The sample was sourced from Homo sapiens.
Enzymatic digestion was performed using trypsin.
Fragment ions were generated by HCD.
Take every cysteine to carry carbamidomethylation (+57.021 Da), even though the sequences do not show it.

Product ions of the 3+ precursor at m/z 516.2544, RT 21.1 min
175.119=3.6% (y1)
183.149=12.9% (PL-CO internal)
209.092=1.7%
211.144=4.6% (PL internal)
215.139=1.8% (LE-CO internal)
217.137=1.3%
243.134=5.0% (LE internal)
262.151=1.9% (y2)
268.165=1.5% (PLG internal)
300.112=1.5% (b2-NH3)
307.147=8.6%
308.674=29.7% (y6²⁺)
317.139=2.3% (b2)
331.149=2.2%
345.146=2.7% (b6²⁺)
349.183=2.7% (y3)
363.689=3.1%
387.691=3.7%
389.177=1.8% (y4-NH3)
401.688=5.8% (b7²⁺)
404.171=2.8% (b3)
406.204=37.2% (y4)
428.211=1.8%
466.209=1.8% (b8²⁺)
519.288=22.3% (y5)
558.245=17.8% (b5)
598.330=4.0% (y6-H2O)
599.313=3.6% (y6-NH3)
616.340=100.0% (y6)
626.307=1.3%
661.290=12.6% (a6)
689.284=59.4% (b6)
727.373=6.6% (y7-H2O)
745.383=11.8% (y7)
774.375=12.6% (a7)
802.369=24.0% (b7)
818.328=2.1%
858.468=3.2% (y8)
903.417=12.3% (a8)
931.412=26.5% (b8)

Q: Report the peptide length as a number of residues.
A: It contains 14 residues.

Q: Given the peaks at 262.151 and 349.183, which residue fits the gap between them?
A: Peak-to-peak difference 87.032; matches serine (S), residue mass 87.032.

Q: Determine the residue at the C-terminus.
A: Arginine, symbol R.

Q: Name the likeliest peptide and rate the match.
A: CRSPGMLEPLGSSR [firm]

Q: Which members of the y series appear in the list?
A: y1, y2, y3, y4, y5, y6, y7 and y8.